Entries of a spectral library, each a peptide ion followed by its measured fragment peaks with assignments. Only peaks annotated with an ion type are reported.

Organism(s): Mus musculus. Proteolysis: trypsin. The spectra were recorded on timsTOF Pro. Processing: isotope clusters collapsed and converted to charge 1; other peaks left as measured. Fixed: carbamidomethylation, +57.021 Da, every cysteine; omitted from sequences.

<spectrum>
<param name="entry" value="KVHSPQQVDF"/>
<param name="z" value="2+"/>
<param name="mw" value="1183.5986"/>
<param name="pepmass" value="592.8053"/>
<mass_to_charge>348.200 365.226 394.217 394.709 453.245 501.259 568.273 659.358 677.370 733.349 805.432 887.486 904.495 957.458 1001.515 1019.527 1184.602</mass_to_charge>
<y>9 21 12 21 26 16 15 18 71 20 100 12 35 11 9 61 99</y>
<ann>"b3-NH3" "b3" "b7-H2O++" "b7-NH3++" "internal-PQQV" "b9-H2O++" "internal-PQQVD" "b6-H2O" "b6" "y6" "b7" "b8-NH3" "b8" "y8" "b9-H2O" "b9" "precursor"</ann>
</spectrum>
P(correct): 0.99